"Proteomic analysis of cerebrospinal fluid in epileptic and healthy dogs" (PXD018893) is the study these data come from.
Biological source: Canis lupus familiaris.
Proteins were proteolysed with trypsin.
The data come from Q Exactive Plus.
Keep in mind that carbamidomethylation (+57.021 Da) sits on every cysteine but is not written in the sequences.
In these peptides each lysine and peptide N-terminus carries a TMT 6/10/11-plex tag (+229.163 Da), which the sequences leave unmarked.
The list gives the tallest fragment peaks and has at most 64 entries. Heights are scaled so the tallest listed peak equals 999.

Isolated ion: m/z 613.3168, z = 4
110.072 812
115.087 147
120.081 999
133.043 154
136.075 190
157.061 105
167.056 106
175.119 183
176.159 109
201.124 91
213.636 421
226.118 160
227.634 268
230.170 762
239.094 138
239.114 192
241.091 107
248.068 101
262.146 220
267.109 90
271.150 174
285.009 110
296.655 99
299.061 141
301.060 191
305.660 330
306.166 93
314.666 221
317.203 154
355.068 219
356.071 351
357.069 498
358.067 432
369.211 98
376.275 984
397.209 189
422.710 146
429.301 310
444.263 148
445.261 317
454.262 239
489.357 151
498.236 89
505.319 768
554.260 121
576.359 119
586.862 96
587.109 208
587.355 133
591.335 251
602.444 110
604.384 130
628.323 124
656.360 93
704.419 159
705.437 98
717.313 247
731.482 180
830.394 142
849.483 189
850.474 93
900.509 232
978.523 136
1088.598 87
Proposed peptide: SHSSFSCLVTHEGSTVEK
Conf.: confident, 99%
Mods: only the fixed ones | Elemental formula: C99[13C]8H170N26[15N]2O35S | Monoisotopic mass: 2449.2313 Da | Explained intensity: 51% | Bonds covered: 10 of 17 | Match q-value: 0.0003 | Neutral mass: 2449.238 Da | Stretches of unproven order: F5-H11, G13-S14
Assignments:
imm. H: 110.072
imm. F: 120.081
imm. C(cam): 133.043
internal-VT: 201.124
b2^2: 227.634
intact tag: 230.170
internal-TH: 239.114
internal-SC: 248.068
b3-H2O^2: 262.146
internal-HE: 267.109
b3^2: 271.150
b4-H2O^2: 305.660
b4^2: 314.666
b1: 317.203
y1: 376.275
b6-H2O^2: 422.710
b2: 454.262
y2: 505.319
y3-NH3: 587.355
y3: 604.384
b4: 628.323
y4: 705.437
y6: 849.483
y7: 978.523